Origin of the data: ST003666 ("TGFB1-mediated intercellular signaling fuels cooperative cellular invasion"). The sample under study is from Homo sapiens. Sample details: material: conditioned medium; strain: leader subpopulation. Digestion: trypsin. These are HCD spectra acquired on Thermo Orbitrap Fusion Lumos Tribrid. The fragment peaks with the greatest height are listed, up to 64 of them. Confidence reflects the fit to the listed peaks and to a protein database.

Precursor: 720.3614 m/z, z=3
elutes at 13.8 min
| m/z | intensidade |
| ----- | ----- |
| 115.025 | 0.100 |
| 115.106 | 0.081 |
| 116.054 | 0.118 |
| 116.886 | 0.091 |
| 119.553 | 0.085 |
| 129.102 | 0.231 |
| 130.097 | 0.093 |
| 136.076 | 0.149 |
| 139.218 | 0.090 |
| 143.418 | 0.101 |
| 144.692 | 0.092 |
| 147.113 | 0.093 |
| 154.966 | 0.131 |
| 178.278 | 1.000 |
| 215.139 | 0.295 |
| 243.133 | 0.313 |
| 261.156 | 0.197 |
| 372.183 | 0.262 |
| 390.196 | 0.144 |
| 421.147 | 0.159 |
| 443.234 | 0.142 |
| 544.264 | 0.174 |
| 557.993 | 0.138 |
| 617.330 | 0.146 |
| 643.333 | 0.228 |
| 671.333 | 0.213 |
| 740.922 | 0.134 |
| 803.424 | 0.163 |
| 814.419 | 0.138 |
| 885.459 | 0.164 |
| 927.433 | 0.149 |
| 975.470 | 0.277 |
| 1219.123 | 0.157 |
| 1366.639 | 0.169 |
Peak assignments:
m/z 147.113: y(1) +K
m/z 261.156: y(2) +N
m/z 390.196: y(3) +E
m/z 617.330: y(5) +QV
m/z 803.424: y(7) +SV
m/z 975.470: y(9) +GD
m/z 243.133: b(2) +IE
m/z 885.459: b(8)
m/z 443.234: b(8) 2+
m/z 129.102: y(1)-H2O
m/z 372.183: y(3)-H2O
m/z 215.139: a(2)
m/z 544.264: int PHHTA
m/z 643.333: int PHHTAV
Proposed peptide: IEPHHTAVLGEGDSVQVENK
How sure: probable
Calculated mass: 2158.0655 Da | Share of listed intensity explained: 45% | Bond coverage: 8 of 19 | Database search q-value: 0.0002 | Species: Homo sapiens | Neutral mass: 2158.062 Da